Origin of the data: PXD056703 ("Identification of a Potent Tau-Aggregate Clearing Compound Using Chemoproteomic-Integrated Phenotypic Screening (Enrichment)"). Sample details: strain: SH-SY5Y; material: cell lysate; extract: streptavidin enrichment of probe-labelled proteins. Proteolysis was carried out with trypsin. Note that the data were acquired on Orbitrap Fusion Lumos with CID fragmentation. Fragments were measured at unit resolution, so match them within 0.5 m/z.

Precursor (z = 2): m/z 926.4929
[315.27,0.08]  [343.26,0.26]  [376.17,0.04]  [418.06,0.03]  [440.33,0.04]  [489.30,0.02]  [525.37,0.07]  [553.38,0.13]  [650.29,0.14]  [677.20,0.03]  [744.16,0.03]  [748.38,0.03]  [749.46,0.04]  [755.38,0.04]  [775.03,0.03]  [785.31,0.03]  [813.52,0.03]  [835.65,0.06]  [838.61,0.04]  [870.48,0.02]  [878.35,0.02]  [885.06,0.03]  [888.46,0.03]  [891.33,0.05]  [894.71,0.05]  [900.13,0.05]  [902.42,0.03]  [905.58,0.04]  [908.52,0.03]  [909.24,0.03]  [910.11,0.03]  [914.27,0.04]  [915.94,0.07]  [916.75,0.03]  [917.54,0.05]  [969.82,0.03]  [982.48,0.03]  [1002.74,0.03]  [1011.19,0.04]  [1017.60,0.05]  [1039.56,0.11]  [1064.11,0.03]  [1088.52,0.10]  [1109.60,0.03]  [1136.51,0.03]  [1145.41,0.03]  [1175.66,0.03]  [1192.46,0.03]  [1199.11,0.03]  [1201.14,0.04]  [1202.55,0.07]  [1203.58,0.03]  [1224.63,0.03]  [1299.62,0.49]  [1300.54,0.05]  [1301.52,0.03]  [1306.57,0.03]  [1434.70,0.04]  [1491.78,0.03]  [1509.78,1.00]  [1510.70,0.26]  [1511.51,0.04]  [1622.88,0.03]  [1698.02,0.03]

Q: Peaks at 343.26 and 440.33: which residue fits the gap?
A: Observed 97.07, residue mass 97.05, matched to proline (P).

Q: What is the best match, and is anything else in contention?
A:
* [TMT6plex]-LPLPYGFSAMQGWR - firm

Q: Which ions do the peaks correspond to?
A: a(1) = 315.27, b(1) = 343.26, b(2) = 440.33, a(3) = 525.37, b(3) = 553.38, y(11)++ = 650.29, y(5) = 677.20, y(6) = 748.38, y(13)++ = 755.38, b(5) = 813.52, b(6) = 870.48, parent-H2O++ = 917.54, y(8) = 982.48, b(7) = 1017.60, y(9) = 1039.56, b(9) = 1175.66, y(10) = 1202.55, y(10) isotope = 1203.58, y(11) = 1299.62, y(11) isotope = 1300.54, b(10) = 1306.57, b(11) = 1434.70, y(13) = 1509.78, y(13) isotope = 1510.70

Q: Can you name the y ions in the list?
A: y5, y6, y8, y9, y10, y11 and y13.

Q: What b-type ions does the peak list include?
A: b1, b2, b3, b5, b6, b7, b9, b10 and b11.